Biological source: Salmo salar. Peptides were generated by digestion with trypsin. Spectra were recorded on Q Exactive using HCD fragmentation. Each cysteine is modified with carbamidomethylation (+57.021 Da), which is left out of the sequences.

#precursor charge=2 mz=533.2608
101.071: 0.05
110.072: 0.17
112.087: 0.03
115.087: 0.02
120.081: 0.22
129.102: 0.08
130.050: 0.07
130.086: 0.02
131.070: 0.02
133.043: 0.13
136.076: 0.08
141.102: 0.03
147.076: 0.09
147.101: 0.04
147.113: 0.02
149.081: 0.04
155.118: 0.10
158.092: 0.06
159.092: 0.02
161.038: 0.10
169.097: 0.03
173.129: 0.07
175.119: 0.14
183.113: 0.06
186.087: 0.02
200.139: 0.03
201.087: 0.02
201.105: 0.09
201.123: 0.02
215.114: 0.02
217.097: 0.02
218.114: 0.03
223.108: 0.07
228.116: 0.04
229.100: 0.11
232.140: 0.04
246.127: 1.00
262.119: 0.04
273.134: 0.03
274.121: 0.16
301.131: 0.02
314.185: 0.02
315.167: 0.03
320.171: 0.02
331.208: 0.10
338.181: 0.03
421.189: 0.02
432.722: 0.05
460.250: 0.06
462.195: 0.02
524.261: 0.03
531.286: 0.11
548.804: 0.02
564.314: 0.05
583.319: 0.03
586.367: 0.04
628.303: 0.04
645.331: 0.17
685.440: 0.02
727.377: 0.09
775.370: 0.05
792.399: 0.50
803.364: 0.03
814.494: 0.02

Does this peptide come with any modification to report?
Negative.

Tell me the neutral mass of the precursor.
That works out to 1064.507 Da: (m/z − 1.00728) × 2.

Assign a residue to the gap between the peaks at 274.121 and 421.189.
With a residue mass of 147.068, phenylalanine (F) matches the gap of 147.068.

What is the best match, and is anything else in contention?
{"CIFNAEVGR": "near certain"}

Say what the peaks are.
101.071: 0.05 [none]
110.072: 0.17 [none]
112.087: 0.03 [Imm-R-NH3]
115.087: 0.02 [none]
120.081: 0.22 [Imm-F]
129.102: 0.08 [none]
130.050: 0.07 [none]
130.086: 0.02 [none]
131.070: 0.02 [none]
133.043: 0.13 [a_1]
136.076: 0.08 [none]
141.102: 0.03 [none]
147.076: 0.09 [none]
147.101: 0.04 [none]
147.113: 0.02 [none]
149.081: 0.04 [none]
155.118: 0.10 [none]
158.092: 0.06 [y_1-NH3]
159.092: 0.02 [none]
161.038: 0.10 [none]
169.097: 0.03 [none]
173.129: 0.07 [none]
175.119: 0.14 [y_1]
183.113: 0.06 [none]
186.087: 0.02 [int. NA]
200.139: 0.03 [none]
201.087: 0.02 [int. AE]
201.105: 0.09 [none]
201.123: 0.02 [none]
215.114: 0.02 [y_2-NH3]
217.097: 0.02 [none]
218.114: 0.03 [none]
223.108: 0.07 [none]
228.116: 0.04 [none]
229.100: 0.11 [none]
232.140: 0.04 [y_2]
246.127: 1.00 [a_2]
262.119: 0.04 [int. FN]
273.134: 0.03 [none]
274.121: 0.16 [b_2]
301.131: 0.02 [none]
314.185: 0.02 [y_3-NH3]
315.167: 0.03 [none]
320.171: 0.02 [none]
331.208: 0.10 [y_3]
338.181: 0.03 [none]
421.189: 0.02 [b_3]
432.722: 0.05 [none]
460.250: 0.06 [y_4]
462.195: 0.02 [int. FNAE]
524.261: 0.03 [none]
531.286: 0.11 [y_5]
548.804: 0.02 [none]
564.314: 0.05 [none]
583.319: 0.03 [none]
586.367: 0.04 [none]
628.303: 0.04 [y_6-NH3]
645.331: 0.17 [y_6]
685.440: 0.02 [none]
727.377: 0.09 [none]
775.370: 0.05 [y_7-NH3]
792.399: 0.50 [y_7]
803.364: 0.03 [none]
814.494: 0.02 [none]